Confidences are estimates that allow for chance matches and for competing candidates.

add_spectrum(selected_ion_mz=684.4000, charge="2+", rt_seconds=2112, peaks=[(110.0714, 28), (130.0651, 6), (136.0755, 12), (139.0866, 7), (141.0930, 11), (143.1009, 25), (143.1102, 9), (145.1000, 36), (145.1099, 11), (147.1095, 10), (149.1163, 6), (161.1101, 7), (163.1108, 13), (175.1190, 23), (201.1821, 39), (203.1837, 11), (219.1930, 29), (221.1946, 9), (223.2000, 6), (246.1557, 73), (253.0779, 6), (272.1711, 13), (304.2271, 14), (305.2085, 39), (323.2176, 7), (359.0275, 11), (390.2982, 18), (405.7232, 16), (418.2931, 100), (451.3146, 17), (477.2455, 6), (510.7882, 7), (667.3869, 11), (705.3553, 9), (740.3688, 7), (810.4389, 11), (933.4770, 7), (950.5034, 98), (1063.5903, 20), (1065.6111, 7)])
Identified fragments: 110.0714 imm. H | 175.1190 y1 | 246.1557 y2 | 390.2982 a1 | 418.2931 b1 | 477.2455 int PLHE | 705.3553 int PLHELD | 740.3688 y6 | 933.4770 y8-NH3 | 950.5034 y8
Candidates, best first:
1. [+304.2054]-IPLHELDAR | 0.95
Chemical formula: C54[13C]7H102N17[15N]O17; Calculated monoisotopic mass: 1366.7876 Da; Precursor mass error: -1.5 ppm; Matched intensity: 46%; Bonds covered: 4 of 8; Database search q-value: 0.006; Taxon: Penaeus vannamei; Order not shown by the fragments: P2-L3, H4-D7

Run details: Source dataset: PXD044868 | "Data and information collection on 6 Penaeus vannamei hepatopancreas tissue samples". The sample comes from Penaeus vannamei. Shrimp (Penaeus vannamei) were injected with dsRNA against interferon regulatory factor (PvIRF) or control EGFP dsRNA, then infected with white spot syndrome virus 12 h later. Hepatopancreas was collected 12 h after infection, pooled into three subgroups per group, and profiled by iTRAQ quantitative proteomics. Conditions of this sample: material: hepatopancreas; treatment: white spot syndrome virus infection; time: 12 h post infection. Protease for the digest: trypsin. The mass spectrometer was Q Exactive HF.